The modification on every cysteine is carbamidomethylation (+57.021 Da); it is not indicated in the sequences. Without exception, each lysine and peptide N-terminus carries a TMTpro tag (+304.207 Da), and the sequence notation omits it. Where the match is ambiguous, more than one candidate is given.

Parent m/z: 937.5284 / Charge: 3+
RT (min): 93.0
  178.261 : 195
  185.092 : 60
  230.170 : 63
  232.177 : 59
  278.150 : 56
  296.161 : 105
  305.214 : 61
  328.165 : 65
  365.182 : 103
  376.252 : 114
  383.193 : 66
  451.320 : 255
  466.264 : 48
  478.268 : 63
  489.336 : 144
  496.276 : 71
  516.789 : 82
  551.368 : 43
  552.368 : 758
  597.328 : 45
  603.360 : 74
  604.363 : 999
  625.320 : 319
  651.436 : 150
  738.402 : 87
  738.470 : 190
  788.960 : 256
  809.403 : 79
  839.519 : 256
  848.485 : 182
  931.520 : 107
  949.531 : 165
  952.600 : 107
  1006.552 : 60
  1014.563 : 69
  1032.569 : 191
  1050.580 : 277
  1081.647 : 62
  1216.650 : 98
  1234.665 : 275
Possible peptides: {"ALDPFTTPSPPTSLEITSVTK": "99%"}
Modifications: only the fixed ones
Chemical formula: C115[13C]14H210N24[15N]4O40
Error: +0.8 ppm
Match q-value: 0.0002
Protein: Titin (Ttn, A2ASS6)
Protein positions: 27765-27785
Taxon: Mus musculus
Measured neutral mass: 2809.563 Da
Stretches of unproven order: P4-F5, P8-S9, P10-L14
Annotated peaks: 451.320 [y1 +K], 552.368 [y2 +T], 651.436 [y3 +V], 738.470 [y4 +S], 839.519 [y5 +T], 952.600 [y6 +I], 1081.647 [y7 +E], 788.960 [y12^2], 931.520 [y15^2 +TPS], 376.252 [b1 +A], 489.336 [b2 +L], 604.363 [b3 +D], 848.485 [b5 +PF], 949.531 [b6 +T], 1050.580 [b7 +T], 1234.665 [b9 +PS], 1032.569 [b7-18], 1216.650 [b9-18], 185.092 [int PS], 278.150 [int PPT-18], 296.161 [int PPT], 383.193 [int TPSP], 496.276 [int PPTSL], 625.320 [int PPTSLE], 305.214 [intact tag]

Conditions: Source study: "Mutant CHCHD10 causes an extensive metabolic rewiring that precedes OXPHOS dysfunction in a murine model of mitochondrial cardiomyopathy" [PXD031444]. The sample analysed here came from Mus musculus. Heart tissue was minced, homogenized and lysed in 9 M urea, 50 mM Tris pH 8 with phosphatase and protease inhibitors. LC-MS/MS was run on an Orbitrap Fusion Lumos. For digestion, trypsin was used. Run on Orbitrap Fusion Lumos, fragmented with HCD.